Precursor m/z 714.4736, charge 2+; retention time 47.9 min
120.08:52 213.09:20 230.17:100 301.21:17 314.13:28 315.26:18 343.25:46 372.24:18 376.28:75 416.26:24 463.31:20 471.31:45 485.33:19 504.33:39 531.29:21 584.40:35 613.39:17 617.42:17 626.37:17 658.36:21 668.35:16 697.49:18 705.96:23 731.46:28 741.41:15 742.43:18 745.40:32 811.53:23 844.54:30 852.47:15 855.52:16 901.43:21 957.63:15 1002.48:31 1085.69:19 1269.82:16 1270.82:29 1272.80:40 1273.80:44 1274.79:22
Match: (tmt)-LQILNLGAK(tmt) - firm
Intensity explained: 47% | Organism: Rattus norvegicus | Order not fixed by the main ion series: G7-A8
Ion assignments: 230.17 (intact tag), 315.26 (a1), 343.25 (b1), 376.28 (y1), 471.31 (b2), 504.33 (y3), 584.40 (b3), 617.42 (y4), 697.49 (b4), 705.96 (precursor-NH3++), 731.46 (y5), 811.53 (b5), 844.54 (y6), 957.63 (y7), 1085.69 (y8)

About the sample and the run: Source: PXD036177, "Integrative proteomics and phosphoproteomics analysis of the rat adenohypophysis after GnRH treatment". Biological source: Rattus norvegicus. Sample details: material: adenohypophysis; multiplexed conditions: negative control and GnRH (gonadorelin) treated. The protease here was trypsin. The spectra come from Q Exactive HF, and fragmentation was by HCD.